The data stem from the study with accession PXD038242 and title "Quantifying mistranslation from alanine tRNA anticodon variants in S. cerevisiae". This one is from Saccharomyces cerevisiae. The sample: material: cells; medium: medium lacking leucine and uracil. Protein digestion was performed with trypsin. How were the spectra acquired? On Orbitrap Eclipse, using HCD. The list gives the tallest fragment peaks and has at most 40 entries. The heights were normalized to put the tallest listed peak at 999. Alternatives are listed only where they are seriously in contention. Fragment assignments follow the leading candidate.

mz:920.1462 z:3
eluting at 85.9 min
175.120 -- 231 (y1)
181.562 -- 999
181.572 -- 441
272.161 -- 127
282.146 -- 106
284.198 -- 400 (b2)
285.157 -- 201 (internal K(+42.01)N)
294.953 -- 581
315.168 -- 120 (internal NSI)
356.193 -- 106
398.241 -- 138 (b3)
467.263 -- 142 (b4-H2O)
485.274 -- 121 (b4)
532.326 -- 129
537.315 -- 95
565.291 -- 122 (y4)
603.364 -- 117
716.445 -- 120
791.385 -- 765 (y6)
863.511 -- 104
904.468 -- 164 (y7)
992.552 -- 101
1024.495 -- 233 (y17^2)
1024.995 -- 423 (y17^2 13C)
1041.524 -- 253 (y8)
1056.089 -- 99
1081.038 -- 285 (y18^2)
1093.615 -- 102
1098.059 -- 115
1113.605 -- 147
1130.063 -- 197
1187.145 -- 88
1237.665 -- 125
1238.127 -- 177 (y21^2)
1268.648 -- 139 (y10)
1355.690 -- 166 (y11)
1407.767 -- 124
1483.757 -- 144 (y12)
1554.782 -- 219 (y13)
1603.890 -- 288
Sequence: IK(+42.01)NSILGC(+57.02)YLAQSGK(+42.01)HLPEWGFR (90%)
Modified residues: acetylation on K2, carbamidomethylation on C8 and acetylation on K15
Molecular formula: C126H192N34O34S
Error: +3.9 ppm
Explained intensity: 51%
Cleavages seen: 14 of 22
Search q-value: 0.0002
Organism: Saccharomyces cerevisiae
Measured neutral mass: 2757.417 Da
Stretches of unproven order: I1-K2, G7-L10, G14-K15, P18-E19, W20-F22